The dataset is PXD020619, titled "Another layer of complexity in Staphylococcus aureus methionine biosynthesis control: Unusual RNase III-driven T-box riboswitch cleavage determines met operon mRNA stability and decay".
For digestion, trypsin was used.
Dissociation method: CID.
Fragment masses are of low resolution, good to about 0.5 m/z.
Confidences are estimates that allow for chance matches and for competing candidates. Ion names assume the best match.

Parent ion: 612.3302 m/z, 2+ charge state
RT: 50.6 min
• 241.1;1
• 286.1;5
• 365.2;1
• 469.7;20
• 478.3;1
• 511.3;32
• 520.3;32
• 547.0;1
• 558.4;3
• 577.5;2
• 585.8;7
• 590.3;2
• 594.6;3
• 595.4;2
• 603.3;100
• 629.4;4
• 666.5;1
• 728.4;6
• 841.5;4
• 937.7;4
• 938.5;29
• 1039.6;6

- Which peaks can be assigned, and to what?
  558.4 [y4]; 629.4 [y5]; 728.4 [y6]; 841.5 [y7]; 938.5 [y8]; 469.7 [y8 2+]; 1039.6 [y9]; 520.3 [y9 2+]; 286.1 [b3]; 595.4 [b6]; 666.5 [b7]; 511.3 [y9-H2O 2+]; 478.3 [b5-H2O]; 577.5 [b6-H2O]; 603.3 [prec-H2O 2+]

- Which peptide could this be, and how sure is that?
  - IATPIVAC(+57.02)NEK(+8.01), 99%

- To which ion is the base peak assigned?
  The identity of the m/z 603.3 peak is prec-H2O 2+: the whole peptide after loss of water.

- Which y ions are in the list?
  y4, y5, y6, y7, y8 and y9.

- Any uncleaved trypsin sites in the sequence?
  No missed sites.

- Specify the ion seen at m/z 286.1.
  The m/z 286.1 peak is b3, meaning the first 3 residues (IAT), charge 1+.